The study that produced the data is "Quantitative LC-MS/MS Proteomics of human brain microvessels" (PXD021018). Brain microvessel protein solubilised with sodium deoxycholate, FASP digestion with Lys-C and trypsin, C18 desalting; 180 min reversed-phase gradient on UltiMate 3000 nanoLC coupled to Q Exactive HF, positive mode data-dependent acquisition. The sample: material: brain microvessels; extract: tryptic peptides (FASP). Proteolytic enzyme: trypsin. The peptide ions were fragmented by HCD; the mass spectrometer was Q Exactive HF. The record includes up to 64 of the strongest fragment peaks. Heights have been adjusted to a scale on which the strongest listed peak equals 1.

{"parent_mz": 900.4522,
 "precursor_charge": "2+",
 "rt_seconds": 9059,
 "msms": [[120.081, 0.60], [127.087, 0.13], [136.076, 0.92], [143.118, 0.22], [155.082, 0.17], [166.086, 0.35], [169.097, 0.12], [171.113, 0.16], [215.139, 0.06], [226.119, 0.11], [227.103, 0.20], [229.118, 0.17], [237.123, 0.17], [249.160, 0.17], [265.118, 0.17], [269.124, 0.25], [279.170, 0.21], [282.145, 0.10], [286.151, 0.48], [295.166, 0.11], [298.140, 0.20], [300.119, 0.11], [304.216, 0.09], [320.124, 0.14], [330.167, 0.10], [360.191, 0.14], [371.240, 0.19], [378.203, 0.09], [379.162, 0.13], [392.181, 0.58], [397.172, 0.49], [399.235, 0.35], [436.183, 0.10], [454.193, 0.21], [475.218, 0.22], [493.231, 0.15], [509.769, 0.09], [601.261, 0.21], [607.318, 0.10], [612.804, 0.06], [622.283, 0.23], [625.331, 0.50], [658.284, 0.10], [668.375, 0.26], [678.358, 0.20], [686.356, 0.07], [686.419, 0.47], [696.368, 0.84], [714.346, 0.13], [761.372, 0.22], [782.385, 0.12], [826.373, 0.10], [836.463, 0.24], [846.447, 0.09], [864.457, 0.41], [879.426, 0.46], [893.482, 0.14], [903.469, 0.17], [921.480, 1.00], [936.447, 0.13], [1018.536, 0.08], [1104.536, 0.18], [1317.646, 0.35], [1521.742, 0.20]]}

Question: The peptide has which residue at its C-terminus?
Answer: Phenylalanine [F].

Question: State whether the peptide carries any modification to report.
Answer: No, nothing to report.

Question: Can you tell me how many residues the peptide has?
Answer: It contains 17 residues.

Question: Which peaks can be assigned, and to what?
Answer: y1 +F (166.086); y2 +L (279.170); y8 (879.426); y9 +G (936.447); y11 +PA (1104.536); b2 +ER (286.151); b3 +I (399.235); b5 +PE (625.331); b6 +A (696.368); b8 +PA (864.457); b9 +G (921.480); b10 +P (1018.536); b10 2+ (509.769); b13 +PSD (1317.646); b15 +FG (1521.742); b15 2+ (761.372); b2-NH3 (269.124); b5-H2O (607.318); b6-H2O (678.358); b8-H2O (846.447); b9-H2O (903.469); a3 (371.240); a6 (668.375); a8 (836.463); a9 (893.482); int GP-CO (127.087); int GL-CO (143.118); int GP (155.082); int AP (169.097); int GL (171.113); int PAG (226.119); int PE (227.103); int PPS (282.145); int PEA (298.140); int PSD (300.119); int DFG (320.124); int PPSD (397.172); int PPSDFG (601.261); imm F (120.081)

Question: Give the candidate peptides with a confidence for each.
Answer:
#1 ERIPEAPAGPPSDFGLF, probability 99%

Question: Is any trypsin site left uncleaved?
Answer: Missed after R2; count 1.

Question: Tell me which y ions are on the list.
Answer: y1, y2, y8, y9 and y11.

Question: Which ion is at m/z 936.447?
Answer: m/z 936.447 is identified as y9, representing the last 9 residues (GPPSDFGLF), charge 1+.